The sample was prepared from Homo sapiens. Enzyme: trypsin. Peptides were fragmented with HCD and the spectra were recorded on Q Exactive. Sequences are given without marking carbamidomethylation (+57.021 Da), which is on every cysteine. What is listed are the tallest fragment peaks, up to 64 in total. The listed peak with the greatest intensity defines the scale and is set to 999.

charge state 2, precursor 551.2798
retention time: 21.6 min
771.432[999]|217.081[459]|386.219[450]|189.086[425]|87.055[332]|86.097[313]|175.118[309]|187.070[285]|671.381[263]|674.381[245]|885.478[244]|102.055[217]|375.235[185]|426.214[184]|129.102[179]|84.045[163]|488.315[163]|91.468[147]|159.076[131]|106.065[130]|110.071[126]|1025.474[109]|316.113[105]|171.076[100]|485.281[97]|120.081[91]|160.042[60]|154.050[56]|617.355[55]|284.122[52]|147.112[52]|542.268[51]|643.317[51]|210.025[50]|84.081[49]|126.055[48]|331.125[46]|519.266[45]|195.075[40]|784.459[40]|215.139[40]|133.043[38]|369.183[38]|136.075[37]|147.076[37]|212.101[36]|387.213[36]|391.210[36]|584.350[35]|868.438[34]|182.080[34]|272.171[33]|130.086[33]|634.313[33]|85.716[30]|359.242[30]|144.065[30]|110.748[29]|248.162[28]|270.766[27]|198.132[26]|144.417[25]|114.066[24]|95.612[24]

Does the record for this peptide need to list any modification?
Modifications to report: none.

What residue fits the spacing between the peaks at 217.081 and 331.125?
The peaks are 114.044 apart, matching asparagine (N) with residue mass 114.043.

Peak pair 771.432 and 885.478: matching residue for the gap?
The interval measures 114.046 and matches asparagine (N), residue mass 114.043.

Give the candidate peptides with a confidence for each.
SENPGEISLR
Conf.: very strong, 99%

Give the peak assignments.
84.045 -> imm(E-H2O); 86.097 -> imm(L/I); 87.055 -> imm(N); 102.055 -> imm(E); 159.076 -> internal GE-CO; 175.118 -> y1; 187.070 -> internal GE; 189.086 -> a2; 212.101 -> internal NP; 217.081 -> b2; 284.122 -> internal PGE; 331.125 -> b3; 375.235 -> y3; 386.219 -> y7++; 488.315 -> y4; 542.268 -> prec-H2O++; 617.355 -> y5; 674.381 -> y6; 771.432 -> y7; 868.438 -> y8-NH3; 885.478 -> y8

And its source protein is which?
Sorting nexin-18 (SNX18, Q96RF0), residues 13 to 22.

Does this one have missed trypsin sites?
None present.